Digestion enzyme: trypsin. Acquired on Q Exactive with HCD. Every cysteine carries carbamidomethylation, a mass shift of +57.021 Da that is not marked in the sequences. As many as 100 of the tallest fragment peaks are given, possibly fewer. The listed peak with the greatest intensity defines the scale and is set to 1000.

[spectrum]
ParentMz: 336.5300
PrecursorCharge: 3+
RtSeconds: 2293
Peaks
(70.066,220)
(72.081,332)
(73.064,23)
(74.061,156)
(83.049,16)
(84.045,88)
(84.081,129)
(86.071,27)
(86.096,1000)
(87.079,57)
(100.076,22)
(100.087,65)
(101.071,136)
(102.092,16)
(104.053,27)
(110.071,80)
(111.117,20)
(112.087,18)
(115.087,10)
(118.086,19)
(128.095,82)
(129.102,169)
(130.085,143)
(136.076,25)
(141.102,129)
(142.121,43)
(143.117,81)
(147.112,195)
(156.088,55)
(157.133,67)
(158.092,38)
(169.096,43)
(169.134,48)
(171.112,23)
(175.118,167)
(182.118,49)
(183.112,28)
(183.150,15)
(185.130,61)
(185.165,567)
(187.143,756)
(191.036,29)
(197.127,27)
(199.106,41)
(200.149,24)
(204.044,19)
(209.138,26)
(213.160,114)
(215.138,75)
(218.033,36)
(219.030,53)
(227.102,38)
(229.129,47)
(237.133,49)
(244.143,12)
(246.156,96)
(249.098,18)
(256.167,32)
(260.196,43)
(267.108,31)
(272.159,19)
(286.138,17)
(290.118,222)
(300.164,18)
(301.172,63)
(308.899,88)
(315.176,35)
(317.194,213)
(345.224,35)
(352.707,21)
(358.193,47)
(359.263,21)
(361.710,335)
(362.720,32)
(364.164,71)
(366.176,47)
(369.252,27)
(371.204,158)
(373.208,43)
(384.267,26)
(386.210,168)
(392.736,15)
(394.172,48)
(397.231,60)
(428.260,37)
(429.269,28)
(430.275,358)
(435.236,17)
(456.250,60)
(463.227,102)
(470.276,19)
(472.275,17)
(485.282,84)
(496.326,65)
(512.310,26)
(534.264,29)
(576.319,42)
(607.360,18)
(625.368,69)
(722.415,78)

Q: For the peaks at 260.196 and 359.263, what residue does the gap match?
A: The gap amounts to 99.067; the matching residue is valine (V) at residue mass 99.068.

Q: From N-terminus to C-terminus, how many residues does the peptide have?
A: Number of residues: 9.

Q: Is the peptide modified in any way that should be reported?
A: No, there is none to report.

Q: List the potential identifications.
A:
1. TIAPEHVIK [0.90]

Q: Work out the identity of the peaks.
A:
70.066  imm(P)
72.081  imm(V)
74.061  y1 2+
84.045  imm(E-H2O)
84.081  imm(K-NH3)
86.096  imm(L/I)
110.071  imm(H)
129.102  y1-H2O
130.085  y1-NH3
141.102  int(AP-CO)
147.112  y1
157.133  int(IA-CO)
169.096  int(AP)
185.130  int(IA)
185.165  int(VI-CO)
187.143  a2
197.127  b2-H2O
199.106  int(PE-CO)
209.138  int(HV-CO)
213.160  int(VI)
215.138  b2
227.102  int(PE)
237.133  int(HV)
249.098  int(EH-H2O)
260.196  y2
267.108  int(EH)
352.707  y6-H2O 2+
359.263  y3
361.710  y6 2+
366.176  int(EHV)
397.231  y7 2+
463.227  int(PEHV)
496.326  y4
607.360  y5-H2O
625.368  y5
722.415  y6

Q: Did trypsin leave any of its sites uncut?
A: Zero missed sites.